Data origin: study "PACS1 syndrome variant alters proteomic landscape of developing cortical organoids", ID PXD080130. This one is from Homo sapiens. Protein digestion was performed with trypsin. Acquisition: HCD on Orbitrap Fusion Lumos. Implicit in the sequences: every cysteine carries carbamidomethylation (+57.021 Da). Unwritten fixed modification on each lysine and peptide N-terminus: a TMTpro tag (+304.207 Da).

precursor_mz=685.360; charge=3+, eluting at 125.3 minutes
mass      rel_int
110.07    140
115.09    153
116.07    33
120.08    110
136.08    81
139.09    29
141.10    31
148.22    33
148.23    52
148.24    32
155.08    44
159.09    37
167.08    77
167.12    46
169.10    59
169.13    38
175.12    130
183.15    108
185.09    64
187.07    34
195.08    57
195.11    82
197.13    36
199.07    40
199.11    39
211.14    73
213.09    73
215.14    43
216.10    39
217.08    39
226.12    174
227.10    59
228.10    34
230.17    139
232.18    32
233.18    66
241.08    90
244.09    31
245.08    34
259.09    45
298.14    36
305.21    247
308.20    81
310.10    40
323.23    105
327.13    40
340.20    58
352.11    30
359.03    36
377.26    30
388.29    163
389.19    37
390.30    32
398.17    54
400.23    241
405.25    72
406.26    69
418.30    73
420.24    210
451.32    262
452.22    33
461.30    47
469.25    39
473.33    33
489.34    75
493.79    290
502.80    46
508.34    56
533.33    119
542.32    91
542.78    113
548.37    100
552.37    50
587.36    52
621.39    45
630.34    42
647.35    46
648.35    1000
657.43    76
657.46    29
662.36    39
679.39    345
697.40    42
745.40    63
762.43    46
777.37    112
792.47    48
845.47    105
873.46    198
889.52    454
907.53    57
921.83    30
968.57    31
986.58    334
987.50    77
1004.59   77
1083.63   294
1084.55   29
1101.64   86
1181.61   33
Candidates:
* DLDPQPPPLPLS(ph)PQR (firm, 99%)
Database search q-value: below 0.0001; Taxon: Homo sapiens; Observed mass: 2053.058 Da
Annotated peaks: 648.35: b3+; 889.52: y8-H3PO4+; 679.39: y6-H3PO4+; 986.58: y9-H3PO4+; 1083.63: y10-H3PO4+; 493.79: y9-H3PO4++; 305.21: intact tag; 400.23: y3+; 420.24: b1+; 873.46: b5+; 226.12: int. PQ; 175.12: y1+; 533.33: b2+; 542.78: y9++; 777.37: y6+; 183.15: int. PL-CO; 845.47: a5+; 542.32: y10-H3PO4++; 195.11: int. PP; 308.20: int. PPL; 987.50: y8+; 211.14: int. PL; 213.09: int. DP; 405.25: int. PPPL; 185.09: int. DP-CO; 745.40: b4+; 340.20: y6-H3PO4++; 792.47: y7-H3PO4+; 167.12: int. PP-CO; 630.34: b3-H2O+; 469.25: y4-H3PO4+; 389.19: y6++; 1181.61: y10+; 1084.55: y9+